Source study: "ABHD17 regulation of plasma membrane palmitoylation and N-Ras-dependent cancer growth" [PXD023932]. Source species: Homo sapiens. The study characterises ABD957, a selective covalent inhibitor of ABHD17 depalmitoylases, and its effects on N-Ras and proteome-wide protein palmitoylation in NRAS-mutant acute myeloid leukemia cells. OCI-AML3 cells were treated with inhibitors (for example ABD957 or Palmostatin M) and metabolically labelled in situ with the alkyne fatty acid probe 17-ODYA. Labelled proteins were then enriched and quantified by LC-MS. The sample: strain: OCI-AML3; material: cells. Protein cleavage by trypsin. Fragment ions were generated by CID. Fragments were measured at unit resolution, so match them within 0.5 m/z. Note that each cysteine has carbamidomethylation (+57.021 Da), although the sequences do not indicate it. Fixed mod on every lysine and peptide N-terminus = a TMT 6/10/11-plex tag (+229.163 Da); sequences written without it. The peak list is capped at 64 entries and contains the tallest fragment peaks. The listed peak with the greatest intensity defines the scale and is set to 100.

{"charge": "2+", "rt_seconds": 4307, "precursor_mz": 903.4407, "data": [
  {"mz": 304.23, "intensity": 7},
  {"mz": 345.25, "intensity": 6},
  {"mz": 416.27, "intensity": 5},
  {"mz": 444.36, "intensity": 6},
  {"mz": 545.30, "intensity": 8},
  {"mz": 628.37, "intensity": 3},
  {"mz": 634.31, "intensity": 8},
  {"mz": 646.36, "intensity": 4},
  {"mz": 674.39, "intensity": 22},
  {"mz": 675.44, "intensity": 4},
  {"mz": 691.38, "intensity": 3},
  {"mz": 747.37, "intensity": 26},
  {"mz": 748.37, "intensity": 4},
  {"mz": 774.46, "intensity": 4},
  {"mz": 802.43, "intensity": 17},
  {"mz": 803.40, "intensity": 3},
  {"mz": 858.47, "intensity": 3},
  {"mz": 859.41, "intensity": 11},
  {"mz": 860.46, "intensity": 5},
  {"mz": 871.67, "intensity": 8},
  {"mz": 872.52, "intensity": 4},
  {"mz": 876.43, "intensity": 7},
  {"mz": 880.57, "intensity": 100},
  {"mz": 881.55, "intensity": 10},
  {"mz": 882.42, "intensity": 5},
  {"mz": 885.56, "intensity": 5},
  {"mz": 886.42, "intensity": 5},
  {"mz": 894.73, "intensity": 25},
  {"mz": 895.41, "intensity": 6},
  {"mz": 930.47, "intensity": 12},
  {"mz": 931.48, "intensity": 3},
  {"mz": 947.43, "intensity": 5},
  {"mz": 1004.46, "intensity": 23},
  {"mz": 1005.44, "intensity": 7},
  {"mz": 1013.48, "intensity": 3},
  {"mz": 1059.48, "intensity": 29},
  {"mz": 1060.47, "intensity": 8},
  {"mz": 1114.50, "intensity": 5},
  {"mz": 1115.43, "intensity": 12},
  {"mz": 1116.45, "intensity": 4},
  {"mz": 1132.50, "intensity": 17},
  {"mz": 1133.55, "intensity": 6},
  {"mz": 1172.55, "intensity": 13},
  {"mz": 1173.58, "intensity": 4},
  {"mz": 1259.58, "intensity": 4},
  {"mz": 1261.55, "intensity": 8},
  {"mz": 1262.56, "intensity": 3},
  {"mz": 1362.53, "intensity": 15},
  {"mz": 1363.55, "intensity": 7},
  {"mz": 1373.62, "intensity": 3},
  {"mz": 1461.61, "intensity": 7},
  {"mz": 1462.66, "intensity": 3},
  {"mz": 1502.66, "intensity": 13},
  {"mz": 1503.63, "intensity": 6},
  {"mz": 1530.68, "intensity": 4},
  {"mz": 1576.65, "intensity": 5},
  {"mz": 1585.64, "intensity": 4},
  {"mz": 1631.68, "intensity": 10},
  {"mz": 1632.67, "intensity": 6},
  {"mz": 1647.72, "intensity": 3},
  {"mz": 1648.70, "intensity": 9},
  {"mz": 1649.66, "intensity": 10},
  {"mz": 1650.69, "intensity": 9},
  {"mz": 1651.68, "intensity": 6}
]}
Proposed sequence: S(+27.99)VTEQGAELSNEER
P(correct): 90%
PTMs: formylation on S1
Formula: C70[13C]4H121N20[15N]O31
Precursor error: +1.5 ppm
Matched intensity: 67%
Backbone bonds with an ion: 13 of 13
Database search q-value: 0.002
Source protein: 14-3-3 protein zeta/delta (YWHAZ, P63104)
Position in protein: 28-41
Measured neutral mass: 1804.867 Da
Residues the ladder does not order: none
Peak labels: b8+ (1059.48), y6+ (747.37), p-H2O++ (894.73), y9+ (1004.46), b4+ (674.39), y10+ (1132.50), b5+ (802.43), y12+ (1362.53), b9+ (1172.55), b12+ (1502.66), b7+ (930.47), y10-NH3+ (1115.43), b6+ (859.41), b13+ (1631.68), y11+ (1261.55), b8+ 13C (1060.47), y5+ (634.31), b3+ (545.30), y7+ (876.43), y13+ (1461.61), y9+ 13C (1005.44), y12+ 13C (1363.55), y2+ (304.23), b13+ 13C (1632.67), y10+ 13C (1133.55), b12+ 13C (1503.63), b2+ (444.36), b1+ (345.25), a2+ (416.27), y8+ (947.43), b6+ 13C (860.46), y10-H2O+ (1114.50), a4+ (646.36), b10+ (1259.58), y10-NH3+ 13C (1116.45), b9+ 13C (1173.58), a5+ (774.46), b4+ 13C (675.44), y6+ 13C (748.37), b7+ 13C (931.48), b11+ (1373.62), y7-H2O+ (858.47), b5+ 13C (803.40), y11+ 13C (1262.56), y13+ 13C (1462.66)